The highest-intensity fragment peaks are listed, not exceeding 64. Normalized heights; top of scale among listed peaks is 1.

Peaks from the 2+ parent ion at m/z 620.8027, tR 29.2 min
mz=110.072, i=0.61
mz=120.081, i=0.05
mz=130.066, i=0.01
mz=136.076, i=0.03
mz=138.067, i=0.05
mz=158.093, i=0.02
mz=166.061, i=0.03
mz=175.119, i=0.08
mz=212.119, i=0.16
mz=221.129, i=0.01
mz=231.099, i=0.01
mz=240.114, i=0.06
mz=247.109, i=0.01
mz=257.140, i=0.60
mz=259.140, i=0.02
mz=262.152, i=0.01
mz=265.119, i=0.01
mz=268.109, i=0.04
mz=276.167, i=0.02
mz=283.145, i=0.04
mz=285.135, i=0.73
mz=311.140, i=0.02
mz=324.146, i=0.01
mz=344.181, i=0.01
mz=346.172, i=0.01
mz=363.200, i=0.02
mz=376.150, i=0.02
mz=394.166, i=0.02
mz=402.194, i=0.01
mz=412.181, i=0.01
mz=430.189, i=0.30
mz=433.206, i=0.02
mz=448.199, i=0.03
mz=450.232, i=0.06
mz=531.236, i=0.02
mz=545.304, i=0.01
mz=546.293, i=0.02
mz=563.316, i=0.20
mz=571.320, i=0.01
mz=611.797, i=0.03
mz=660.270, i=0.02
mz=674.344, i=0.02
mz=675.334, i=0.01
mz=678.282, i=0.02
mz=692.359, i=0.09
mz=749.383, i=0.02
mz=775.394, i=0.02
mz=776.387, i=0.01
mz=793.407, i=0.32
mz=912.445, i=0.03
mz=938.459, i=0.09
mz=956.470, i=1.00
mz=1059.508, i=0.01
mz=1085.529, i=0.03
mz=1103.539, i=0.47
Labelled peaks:
110.072 → imm H
120.081 → imm F
136.076 → imm Y
158.093 → y1-NH3
175.119 → y1
231.099 → internal-TE
247.109 → internal-YT-H2O
257.140 → a2
259.140 → y2-NH3
265.119 → internal-YT
276.167 → y2
283.145 → internal-FY-CO
285.135 → b2
311.140 → internal-FY
344.181 → internal-TEL
346.172 → y3-NH3
363.200 → y3
430.189 → b3-H2O
433.206 → y4-NH3
448.199 → b3
450.232 → y4
531.236 → b4-H2O
545.304 → y5-H2O
546.293 → y5-NH3
563.316 → y5
611.797 → prec-H2O(2+)
674.344 → y6-H2O
675.334 → y6-NH3
692.359 → y6
775.394 → y7-H2O
776.387 → y7-NH3
793.407 → y7
938.459 → y8-H2O
956.470 → y8
1085.529 → y9-H2O
1103.539 → y9
Candidate sequences:
* HFYTELSSTR	0.99
Modified residues: none; Theoretical neutral mass: 1239.5884 Da; Precursor error: +2.0 ppm; Matched intensity: 90%; Cleavages seen: 9 of 9; From protein: C-reactive protein (CRP, P02741); Protein positions: 56-65; Observed mass: 1239.591 Da; Stretches of unproven order: none

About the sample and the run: Taxon: Homo sapiens. Peptides were fragmented with HCD.